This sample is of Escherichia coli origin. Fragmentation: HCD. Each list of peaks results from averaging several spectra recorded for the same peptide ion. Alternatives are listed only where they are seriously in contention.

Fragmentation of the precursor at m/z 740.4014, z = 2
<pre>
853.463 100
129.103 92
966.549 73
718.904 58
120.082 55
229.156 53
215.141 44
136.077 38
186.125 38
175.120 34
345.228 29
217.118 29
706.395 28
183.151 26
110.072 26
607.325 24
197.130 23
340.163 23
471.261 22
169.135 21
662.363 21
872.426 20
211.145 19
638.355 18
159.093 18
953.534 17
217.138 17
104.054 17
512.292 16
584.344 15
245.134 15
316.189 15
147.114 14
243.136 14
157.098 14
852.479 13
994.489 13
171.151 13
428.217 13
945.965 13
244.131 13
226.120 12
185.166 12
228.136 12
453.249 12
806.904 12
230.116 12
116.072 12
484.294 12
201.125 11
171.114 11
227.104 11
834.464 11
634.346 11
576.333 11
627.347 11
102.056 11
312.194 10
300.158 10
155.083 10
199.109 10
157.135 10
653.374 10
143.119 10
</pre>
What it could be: {"(+43.01)-IGDGKIFVFDVAR": "very likely, 90%", "IGDGK(+43.01)IFVFDVAR": "long shot, 5%"}
The fragments leave the site open.
Formula: C68H106N18O19 | Matched intensity: 37% | Bond coverage: 8 of 12 | Protein match: Nitrogen regulatory protein P-II 1 (glnB, P0A9Z1) | Order taken from the database: G2-D3, G4-K5, F9-D10, V11-A12
Peak annotations for the leading candidate:
120.082	Imm-F
129.103	a1
157.098	b1
175.120	y1
186.125	a2
345.228	y3
576.333	y10^2
607.325	y5
627.347	b6
662.363	y12^2
706.395	y6
853.463	y7
966.549	y8